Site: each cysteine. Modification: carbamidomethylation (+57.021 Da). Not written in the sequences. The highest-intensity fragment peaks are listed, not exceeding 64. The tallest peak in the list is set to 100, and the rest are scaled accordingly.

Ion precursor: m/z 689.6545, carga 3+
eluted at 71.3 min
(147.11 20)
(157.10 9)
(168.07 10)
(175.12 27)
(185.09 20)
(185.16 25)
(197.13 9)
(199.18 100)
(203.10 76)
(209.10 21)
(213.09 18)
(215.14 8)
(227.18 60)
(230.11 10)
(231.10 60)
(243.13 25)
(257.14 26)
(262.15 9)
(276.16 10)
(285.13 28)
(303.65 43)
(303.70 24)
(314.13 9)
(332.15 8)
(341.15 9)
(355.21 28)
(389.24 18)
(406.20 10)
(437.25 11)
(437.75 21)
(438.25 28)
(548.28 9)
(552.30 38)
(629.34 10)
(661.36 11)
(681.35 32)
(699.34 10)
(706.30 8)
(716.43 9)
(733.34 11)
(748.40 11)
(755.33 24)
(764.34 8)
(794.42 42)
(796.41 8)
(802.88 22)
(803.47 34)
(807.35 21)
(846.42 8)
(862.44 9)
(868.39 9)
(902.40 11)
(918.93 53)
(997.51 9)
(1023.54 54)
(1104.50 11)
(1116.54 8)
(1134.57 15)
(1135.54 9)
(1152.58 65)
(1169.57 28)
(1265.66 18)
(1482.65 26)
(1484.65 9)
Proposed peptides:
1. TETMNEMRDIICFAHAK (high, 99%)
Modifications: only the fixed ones; Formula: C86H139N25O28S3; Calculated mass: 2065.9384 Da; Precursor error: +1.6 ppm; Explained intensity: 25%; Backbone bonds with an ion: 8 of 16; From protein: ATP-grasp domain-containing protein (IGS65_001745, A0AAX1K3A0); Position in protein: 375-391; Neutral mass: 2065.942 Da
What each peak is: 147.11: y1; 203.10: a2; 213.09: b2-18; 231.10: b2; 314.13: b3-18; 332.15: b3; 355.21: y3; 681.35: y11(2+); 733.34: y6; 802.88: y13(2+); 846.42: y7; 868.39: y14(2+); 918.93: y15(2+)
Looks chimeric with: LLETQLEYIEK/2 at m/z 689.87, with 227.18: b2; 276.16: y2; 389.24: y3; 552.30: y4; 794.42: y6; 1023.54: y8; 1152.58: y9; 1265.66: y10

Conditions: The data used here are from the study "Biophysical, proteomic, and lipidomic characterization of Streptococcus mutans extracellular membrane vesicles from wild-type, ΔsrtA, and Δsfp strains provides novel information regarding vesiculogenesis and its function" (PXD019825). Source species: Streptococcus mutans serotype C. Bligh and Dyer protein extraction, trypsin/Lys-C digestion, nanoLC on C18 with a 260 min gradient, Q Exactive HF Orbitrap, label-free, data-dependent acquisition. Sample conditions: material: cytoplasmic membrane; medium: Terleckyj defined medium; genotype: wild type. Protein cleavage by trypsin. MS used: Q Exactive HF.